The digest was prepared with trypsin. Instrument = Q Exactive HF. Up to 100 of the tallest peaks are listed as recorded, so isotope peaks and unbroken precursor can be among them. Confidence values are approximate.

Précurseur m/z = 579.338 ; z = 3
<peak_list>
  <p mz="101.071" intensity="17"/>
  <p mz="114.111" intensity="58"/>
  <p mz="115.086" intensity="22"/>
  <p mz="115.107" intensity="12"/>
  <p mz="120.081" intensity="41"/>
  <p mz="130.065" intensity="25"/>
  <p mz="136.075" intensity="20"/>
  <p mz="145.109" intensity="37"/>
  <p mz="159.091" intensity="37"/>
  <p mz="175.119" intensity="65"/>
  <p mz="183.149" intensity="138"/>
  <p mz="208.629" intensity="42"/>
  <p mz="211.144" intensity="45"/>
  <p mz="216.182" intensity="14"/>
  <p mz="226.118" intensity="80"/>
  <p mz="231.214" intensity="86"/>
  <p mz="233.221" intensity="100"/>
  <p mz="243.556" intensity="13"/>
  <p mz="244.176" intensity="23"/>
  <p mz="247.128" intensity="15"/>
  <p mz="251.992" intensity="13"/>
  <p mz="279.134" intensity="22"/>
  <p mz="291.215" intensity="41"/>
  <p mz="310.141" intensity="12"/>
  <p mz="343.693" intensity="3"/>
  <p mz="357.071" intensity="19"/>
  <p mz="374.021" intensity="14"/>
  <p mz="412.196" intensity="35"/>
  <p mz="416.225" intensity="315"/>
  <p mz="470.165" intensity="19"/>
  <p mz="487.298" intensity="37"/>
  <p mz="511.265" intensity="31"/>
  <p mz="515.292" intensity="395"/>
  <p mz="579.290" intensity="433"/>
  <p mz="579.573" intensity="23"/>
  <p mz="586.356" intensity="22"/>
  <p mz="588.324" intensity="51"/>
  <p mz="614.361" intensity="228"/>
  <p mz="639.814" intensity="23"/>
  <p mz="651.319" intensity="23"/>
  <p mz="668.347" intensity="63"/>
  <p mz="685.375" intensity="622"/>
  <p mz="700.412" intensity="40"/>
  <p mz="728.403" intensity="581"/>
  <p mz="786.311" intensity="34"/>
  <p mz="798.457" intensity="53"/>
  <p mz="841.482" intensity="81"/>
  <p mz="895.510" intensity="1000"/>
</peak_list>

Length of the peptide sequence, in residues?
Residue count: 14.

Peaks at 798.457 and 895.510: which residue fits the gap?
Here the gap is 97.053, a match for proline (P) with its residue mass of 97.053.

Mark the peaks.
y1 +R at 175.119, y4 +QWV at 588.324, y5 +P at 685.375, y6 +I at 798.457, y7 +P at 895.510, b1 +(itraq4)-V at 244.176, b3 +GD at 416.225, b4 +V at 515.292, b5 +V at 614.361, b6 +N at 728.403, b7 +I at 841.482, y5-NH3 at 668.347, a1 at 216.182, a4 at 487.298, a6 at 700.412, int(IP-CO) at 183.149, int(IP) at 211.144, int(PQ) at 226.118, int(PQW) at 412.196, int(PQWV) at 511.265, imm Q at 101.071, imm W at 159.091, tag ion at 145.109, tag reporter at 114.111, tag reporter at 115.107

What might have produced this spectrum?
(itraq4)-VGDVVNIPIPQWVR
Confidence in the match: confident
Other candidates: none close

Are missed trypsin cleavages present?
No, none.